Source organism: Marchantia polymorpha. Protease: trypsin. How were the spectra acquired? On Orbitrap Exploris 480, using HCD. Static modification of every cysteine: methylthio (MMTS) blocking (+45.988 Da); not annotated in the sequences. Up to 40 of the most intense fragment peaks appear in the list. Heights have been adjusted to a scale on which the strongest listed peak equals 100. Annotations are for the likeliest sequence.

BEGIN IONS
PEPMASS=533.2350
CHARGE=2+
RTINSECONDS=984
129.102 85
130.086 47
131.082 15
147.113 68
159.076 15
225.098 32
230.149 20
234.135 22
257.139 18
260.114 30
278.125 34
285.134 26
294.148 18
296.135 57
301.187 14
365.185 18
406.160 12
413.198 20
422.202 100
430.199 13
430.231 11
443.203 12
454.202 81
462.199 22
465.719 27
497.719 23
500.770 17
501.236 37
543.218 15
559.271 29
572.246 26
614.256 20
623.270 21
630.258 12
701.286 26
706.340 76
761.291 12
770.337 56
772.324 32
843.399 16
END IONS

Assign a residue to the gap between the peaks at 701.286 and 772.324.
The interval measures 71.038 and matches alanine (A), residue mass 71.037.

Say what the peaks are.
147.113 [y1 +K], 294.148 [y2 +M[+15.9949]], 365.185 [y3 +A], 623.270 [y5 +EE], 770.337 [y6 +F], 454.202 [y7 2+ +H], 497.719 [y8 2+ +S], 159.076 [b2 +AS], 296.135 [b3 +H], 443.203 [b4 +F], 572.246 [b5 +E], 701.286 [b6 +E], 772.324 [b7 +A], 129.102 [y1-H2O], 130.086 [y1-NH3], 230.149 [y2-CH4SO], 301.187 [y3-CH4SO], 430.231 [y4-CH4SO], 559.271 [y5-CH4SO], 706.340 [y6-CH4SO], 843.399 [y7-CH4SO], 422.202 [y7-CH4SO 2+], 465.719 [y8-CH4SO 2+], 278.125 [b3-H2O], 131.082 [a2], 501.236 [parent-CH4SO 2+], 225.098 [internal SH], 257.139 [internal HF-CO], 285.134 [internal HF], 406.160 [internal FEE], 543.218 [internal HFEE]

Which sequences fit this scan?
1. ASHFEEAM[+15.9949]K (0.99)

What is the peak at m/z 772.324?
Peak m/z 772.324 -> b7: the first 7 residues (ASHFEEA), charge 1+.

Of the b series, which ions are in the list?
b2, b3, b4, b5, b6 and b7.

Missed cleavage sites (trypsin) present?
No, none.